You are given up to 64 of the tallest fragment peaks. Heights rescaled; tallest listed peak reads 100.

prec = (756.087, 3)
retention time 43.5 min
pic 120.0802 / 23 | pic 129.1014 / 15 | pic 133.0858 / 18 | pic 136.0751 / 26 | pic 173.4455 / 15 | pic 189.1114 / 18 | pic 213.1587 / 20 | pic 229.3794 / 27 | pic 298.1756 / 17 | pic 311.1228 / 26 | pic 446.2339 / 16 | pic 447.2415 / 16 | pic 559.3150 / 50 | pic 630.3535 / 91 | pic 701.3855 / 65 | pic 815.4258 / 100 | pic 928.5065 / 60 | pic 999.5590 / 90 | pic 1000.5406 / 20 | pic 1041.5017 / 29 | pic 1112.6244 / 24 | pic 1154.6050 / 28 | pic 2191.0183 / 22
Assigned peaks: y4 = 446.23, y5 = 559.32, y6 = 630.35, y7 = 701.39, y8 = 815.43, y9 = 928.51, y10 = 999.56, y11 = 1112.62, b2 = 213.16, b10 = 1041.50, b11 = 1154.61
Peptide call: VIGDIAEQTNLLALNAAIEAAR, probability 0.90
Theoretical neutral mass: 2265.2329 Da
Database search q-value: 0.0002
Observed mass: 2265.239 Da

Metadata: Sample species: Vibrio cholerae O1 biovar El Tor str. N16961. Conditions of this sample: material: cell lysate immunoprecipitate; genotype: wild type with SPA-tagged vcdP over-expression plasmid; treatment: anti-FLAG pull-down; medium: LB; time: mid-log phase. Enzymatic digestion was performed using trypsin. Precursors were fragmented using HCD; instrument: Q Exactive Plus.